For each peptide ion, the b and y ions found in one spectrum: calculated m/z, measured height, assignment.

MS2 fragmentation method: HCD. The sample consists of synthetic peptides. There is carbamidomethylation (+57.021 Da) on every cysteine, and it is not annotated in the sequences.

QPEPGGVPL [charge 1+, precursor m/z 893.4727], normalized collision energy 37
m/z 226.119 (9.7) b2
m/z 229.155 (100.0) y2
m/z 355.161 (22.8) b3
m/z 539.319 (5.7) y6
m/z 566.257 (3.5) b6
m/z 665.325 (4.3) b7
m/z 762.378 (9.7) b8

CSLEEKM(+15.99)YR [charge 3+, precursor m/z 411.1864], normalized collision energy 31
m/z 175.119 (100.0) y1
m/z 248.070 (41.6) b2
m/z 307.160 (31.7) y4²⁺
m/z 338.182 (83.7) y2
m/z 361.154 (10.5) b3
m/z 371.681 (26.2) y5²⁺
m/z 436.203 (51.2) y6²⁺
m/z 485.218 (88.6) y3
m/z 492.745 (78.8) y7²⁺
m/z 536.261 (71.8) y8²⁺
m/z 613.313 (47.6) y4
m/z 742.355 (71.5) y5
m/z 871.398 (62.3) y6

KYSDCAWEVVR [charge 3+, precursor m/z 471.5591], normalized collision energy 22
m/z 175.119 (8.7) y1
m/z 187.132 (1.7) y3²⁺
m/z 251.653 (1.3) y4²⁺
m/z 274.187 (12.0) y2
m/z 292.166 (2.1) b2
m/z 327.631 (6.9) b5²⁺
m/z 344.692 (22.8) y5²⁺
m/z 363.150 (3.0) b6²⁺
m/z 373.256 (46.2) y3
m/z 379.198 (1.4) b3
m/z 380.211 (1.8) y6²⁺
m/z 456.189 (15.7) b7²⁺
m/z 460.226 (0.9) y7²⁺
m/z 494.225 (5.5) b4
m/z 502.298 (100.0) y4
m/z 520.711 (4.1) b8²⁺
m/z 570.245 (0.4) b9²⁺
m/z 642.788 (0.6) y10²⁺
m/z 654.255 (21.4) b5
m/z 688.378 (49.8) y5
m/z 725.292 (66.5) b6
m/z 759.415 (4.3) y6
m/z 911.372 (12.3) b7
m/z 1040.414 (4.0) b8
m/z 1139.483 (0.6) b9

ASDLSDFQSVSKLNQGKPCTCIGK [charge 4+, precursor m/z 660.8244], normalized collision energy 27
m/z 147.113 (1.9) y1
m/z 159.076 (19.2) b2
m/z 159.113 (1.4) y3²⁺
m/z 204.134 (4.1) y2
m/z 274.103 (30.4) b3
m/z 317.218 (0.9) y3
m/z 387.187 (6.1) b4
m/z 418.194 (3.5) y7²⁺
m/z 474.219 (2.5) b5
m/z 501.931 (0.8) y13³⁺
m/z 510.752 (1.8) y9²⁺
m/z 530.941 (1.1) y14³⁺
m/z 563.964 (1.4) y15³⁺
m/z 574.781 (1.4) y10²⁺
m/z 589.246 (1.1) b6
m/z 592.975 (3.7) y16³⁺
m/z 631.803 (3.1) y11²⁺
m/z 635.661 (4.7) y17³⁺
m/z 684.684 (15.4) y18³⁺
m/z 688.345 (3.6) y12²⁺
m/z 723.026 (28.2) y19³⁺
m/z 752.037 (100.0) y20³⁺
m/z 789.731 (33.9) y21³⁺
m/z 795.908 (12.0) y14²⁺
m/z 828.074 (53.9) y22³⁺
m/z 835.380 (19.3) y7
m/z 845.442 (5.7) y15²⁺
m/z 857.084 (16.6) y23³⁺
m/z 888.958 (16.7) y16²⁺
m/z 952.988 (6.1) y17²⁺
m/z 1020.497 (2.3) y9
m/z 1026.522 (4.7) y18²⁺
m/z 1084.035 (2.3) y19²⁺
m/z 1127.551 (3.6) y20²⁺

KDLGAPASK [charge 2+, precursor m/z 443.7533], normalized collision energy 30
m/z 147.113 (77.1) y1
m/z 234.145 (34.3) y2
m/z 305.182 (17.9) y3
m/z 402.235 (100.0) y4
m/z 530.293 (35.4) y6
m/z 643.377 (32.7) y7
m/z 758.404 (86.5) y8

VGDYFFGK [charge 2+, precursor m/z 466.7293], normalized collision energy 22
m/z 147.113 (1.2) y1
m/z 157.097 (19.0) b2
m/z 204.134 (5.9) y2
m/z 272.124 (9.0) b3
m/z 351.203 (6.2) y3
m/z 388.684 (0.8) y6²⁺
m/z 417.195 (0.4) y7²⁺
m/z 435.187 (1.2) b4
m/z 498.271 (9.4) y4
m/z 582.256 (1.4) b5
m/z 661.334 (13.3) y5
m/z 729.324 (1.0) b6
m/z 776.361 (38.1) y6
m/z 786.346 (0.4) b7
m/z 833.383 (100.0) y7

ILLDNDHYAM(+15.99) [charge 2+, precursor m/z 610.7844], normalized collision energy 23
m/z 166.053 (13.6) y1
m/z 227.175 (55.4) b2
m/z 237.090 (3.8) y2
m/z 340.259 (6.7) b3
m/z 400.154 (1.7) y3
m/z 455.286 (3.7) b4
m/z 492.743 (0.6) b8²⁺
m/z 497.700 (22.7) y8²⁺
m/z 528.261 (1.9) b9²⁺
m/z 537.213 (2.4) y4
m/z 554.242 (13.4) y9²⁺
m/z 569.329 (0.8) b5
m/z 652.240 (2.4) y5
m/z 684.356 (0.3) b6
m/z 766.282 (8.3) y6
m/z 821.415 (1.8) b7
m/z 881.309 (32.1) y7
m/z 984.479 (2.8) b8
m/z 994.393 (100.0) y8
m/z 1055.516 (10.8) b9
m/z 1107.478 (13.2) y9

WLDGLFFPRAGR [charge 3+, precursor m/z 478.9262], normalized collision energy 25
m/z 175.119 (2.3) y1
m/z 300.171 (7.2) b2
m/z 352.204 (2.5) y6²⁺
m/z 415.198 (1.3) b3
m/z 425.738 (6.8) y7²⁺
m/z 482.280 (3.0) y8²⁺
m/z 510.791 (36.5) y9²⁺
m/z 556.331 (0.8) y5
m/z 568.304 (100.0) y10²⁺
m/z 624.846 (45.2) y11²⁺

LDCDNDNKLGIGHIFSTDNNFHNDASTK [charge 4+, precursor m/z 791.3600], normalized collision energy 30
m/z 147.113 (61.7) y1
m/z 229.118 (50.6) b2
m/z 248.160 (34.2) y2
m/z 335.193 (22.4) y3
m/z 386.683 (29.1) y7²⁺
m/z 389.149 (25.0) b3
m/z 406.230 (49.1) y4
m/z 460.217 (14.6) y8²⁺
m/z 504.176 (13.0) b4
m/z 521.257 (19.2) y5
m/z 574.260 (29.4) y10²⁺
m/z 616.615 (15.1) y16³⁺
m/z 635.299 (74.2) y6
m/z 673.317 (10.8) y18³⁺
m/z 682.297 (24.0) y12²⁺
m/z 725.813 (41.3) y13²⁺
m/z 726.830 (66.3) b13²⁺
m/z 772.358 (100.0) y7
m/z 783.372 (43.2) b14²⁺
m/z 799.348 (73.5) y14²⁺
m/z 855.890 (26.2) y15²⁺
m/z 856.907 (21.9) b15²⁺
m/z 919.427 (40.7) y8
m/z 919.737 (25.7) b24³⁺
m/z 924.419 (16.5) y16²⁺
m/z 925.430 (21.6) y25³⁺
m/z 952.930 (22.1) y17²⁺
m/z 978.774 (16.2) y26³⁺
m/z 1008.460 (15.4) b18²⁺
m/z 1009.472 (13.1) y18²⁺
m/z 1033.470 (17.9) y9
m/z 1037.983 (25.1) y19²⁺
m/z 1065.481 (16.7) b19²⁺
m/z 1088.468 (12.9) b9
m/z 1094.525 (23.5) y20²⁺
m/z 1122.503 (12.8) b20²⁺
m/z 1145.489 (24.5) b10
m/z 1258.573 (10.7) b11
m/z 1363.587 (12.5) y12
m/z 1450.619 (28.1) y13
m/z 1597.688 (20.6) y14

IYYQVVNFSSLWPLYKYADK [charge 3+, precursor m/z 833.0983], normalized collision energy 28
m/z 147.113 (10.3) y1
m/z 277.155 (90.3) b2
m/z 333.177 (10.4) y3
m/z 440.218 (11.4) b3
m/z 496.240 (13.9) y4
m/z 499.271 (26.6) y8²⁺
m/z 568.277 (11.6) b4
m/z 624.335 (16.3) y5
m/z 667.345 (9.5) b5
m/z 787.398 (15.7) y6
m/z 866.441 (12.7) y14²⁺
m/z 880.456 (8.3) b7
m/z 915.975 (18.9) y15²⁺
m/z 965.509 (15.8) y16²⁺
m/z 997.535 (100.0) y8
m/z 1111.070 (13.0) y18²⁺
m/z 1183.615 (26.8) y9
m/z 1383.731 (10.3) y11
m/z 1470.763 (12.5) y12

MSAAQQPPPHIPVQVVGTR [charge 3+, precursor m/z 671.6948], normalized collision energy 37
m/z 175.119 (15.8) y1
m/z 219.080 (8.5) b2
m/z 276.167 (1.3) y2
m/z 290.117 (16.2) b3
m/z 333.188 (2.1) y3
m/z 361.154 (7.0) b4
m/z 428.256 (2.0) y8²⁺
m/z 432.257 (2.4) y4
m/z 489.213 (3.2) b5
m/z 531.325 (5.3) y5
m/z 553.327 (4.5) y10²⁺
m/z 601.854 (10.1) y11²⁺
m/z 617.271 (2.3) b6
m/z 650.380 (42.7) y12²⁺
m/z 659.383 (8.1) y6
m/z 698.907 (29.1) y13²⁺
m/z 714.324 (1.6) b7
m/z 758.452 (3.3) y7
m/z 855.505 (100.0) y8
m/z 941.518 (1.3) y18²⁺
m/z 968.589 (12.6) y9
m/z 1105.648 (6.5) y10
m/z 1202.700 (20.6) y11
m/z 1299.753 (13.1) y12
m/z 1396.806 (10.5) y13

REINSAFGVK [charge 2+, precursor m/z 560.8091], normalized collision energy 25
m/z 147.113 (86.5) y1
m/z 246.181 (18.3) y2
m/z 303.203 (27.5) y3
m/z 409.711 (8.8) b7²⁺
m/z 438.222 (23.4) b8²⁺
m/z 450.271 (21.8) y4
m/z 671.347 (30.1) b6
m/z 722.383 (5.7) y7
m/z 818.416 (38.0) b7
m/z 875.437 (93.3) b8
m/z 964.510 (8.9) y9
m/z 974.505 (100.0) b9

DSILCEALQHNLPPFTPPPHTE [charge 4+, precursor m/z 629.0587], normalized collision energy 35
m/z 148.060 (43.4) y1
m/z 203.066 (17.0) b2
m/z 249.108 (100.0) y2
m/z 386.167 (24.3) y3
m/z 560.277 (8.9) y10²⁺
m/z 733.362 (28.2) y19³⁺
m/z 746.367 (14.7) b13²⁺
m/z 755.709 (46.4) b20³⁺
m/z 771.056 (14.6) y20³⁺
m/z 789.391 (7.5) b21³⁺

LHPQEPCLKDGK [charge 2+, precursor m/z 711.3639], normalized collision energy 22
m/z 147.113 (2.7) y1
m/z 204.134 (3.7) y2
m/z 251.150 (95.4) b2
m/z 319.161 (3.9) y3
m/z 586.292 (70.1) y10²⁺
m/z 605.304 (5.9) b5
m/z 609.800 (3.2) b10²⁺
m/z 654.822 (7.4) y11²⁺
m/z 817.424 (8.3) y7
m/z 946.466 (2.6) y8
m/z 1074.525 (2.7) y9
m/z 1103.567 (3.4) b9
m/z 1171.578 (100.0) y10
m/z 1218.594 (2.9) b10